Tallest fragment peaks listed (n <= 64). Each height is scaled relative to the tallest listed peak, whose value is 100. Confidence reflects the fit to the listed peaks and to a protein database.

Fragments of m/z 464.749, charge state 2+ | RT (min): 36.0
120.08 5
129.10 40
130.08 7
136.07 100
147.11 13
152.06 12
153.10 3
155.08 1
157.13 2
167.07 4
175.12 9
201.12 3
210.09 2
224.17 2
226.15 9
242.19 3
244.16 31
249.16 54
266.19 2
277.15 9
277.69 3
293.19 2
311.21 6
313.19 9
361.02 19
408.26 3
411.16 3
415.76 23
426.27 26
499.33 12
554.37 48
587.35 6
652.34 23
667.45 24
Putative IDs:
1. YLKLS(+79.97)PK: 0.99
Molecular formula: C41H70N9O13P; Calculated monoisotopic mass: 927.4831 Da; Share of listed intensity explained: 83%; Bonds covered: 4 of 6; Protein: Chloride intracellular channel protein 4 (CLIC4, Q9Y696); Position in protein: 104-110; Organism: Homo sapiens; Neutral mass: 927.483 Da
Peak assignments: 136.07 is immonium Y; 249.16 is a2; 554.37 is y5-H3PO4; 129.10 is y1-H2O; 244.16 is y2; 426.27 is y4-H3PO4; 667.45 is y6-H3PO4; 652.34 is y5; 415.76 is p-H3PO4²⁺; 147.11 is y1; 226.15 is y2-H2O; 313.19 is y3-H3PO4; 277.15 is b2; 130.08 is y1-NH3; 587.35 is b5-H3PO4; 411.16 is y3; 277.69 is y5-H3PO4²⁺; 242.19 is LK internal

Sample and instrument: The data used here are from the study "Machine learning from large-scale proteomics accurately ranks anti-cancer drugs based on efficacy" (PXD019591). Species sampled: Homo sapiens. Sample details: material: cancer cell line. The protein sample was treated with trypsin for digestion. Measured on Q Exactive Plus.